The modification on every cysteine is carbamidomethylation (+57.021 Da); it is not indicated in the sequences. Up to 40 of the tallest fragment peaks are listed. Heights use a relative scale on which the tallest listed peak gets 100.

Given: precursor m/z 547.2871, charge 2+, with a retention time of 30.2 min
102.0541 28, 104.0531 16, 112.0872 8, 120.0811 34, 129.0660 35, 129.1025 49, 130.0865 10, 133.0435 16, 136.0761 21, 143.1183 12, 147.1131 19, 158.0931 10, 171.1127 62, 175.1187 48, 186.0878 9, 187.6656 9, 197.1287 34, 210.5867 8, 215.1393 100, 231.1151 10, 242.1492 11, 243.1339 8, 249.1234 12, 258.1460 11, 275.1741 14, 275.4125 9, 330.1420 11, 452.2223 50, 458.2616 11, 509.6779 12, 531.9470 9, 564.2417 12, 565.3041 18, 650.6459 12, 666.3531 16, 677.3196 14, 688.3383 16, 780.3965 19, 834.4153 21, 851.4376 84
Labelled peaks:
| m/z | ion |
|---|---|
| 175.1187 | y1 |
| 452.2223 | y3 |
| 565.3041 | y4 |
| 666.3531 | y5 |
| 780.3965 | y6 |
| 851.4376 | y7 |
| 243.1339 | b2 |
| 158.0931 | y1-17 |
| 834.4153 | y7-17 |
| 102.0541 | a1 |
| 215.1393 | a2 |
| 186.0878 | int AN |
| 112.0872 | Imm-R-17 |
| 136.0761 | Imm-Y |
Peptide: EIANTIYNR, 0.99
Modified residues: none
Mass error: +3.0 ppm
Share of listed intensity explained: 49%
Neutral mass: 1092.560 Da
Residues the ladder does not order: E1-I2, Y7-N8

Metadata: Recorded for this sample: organism: Treponema pedis; material: cell pellet. Proteins were subjected to digestion with trypsin. The instrument in this experiment was Q Exactive.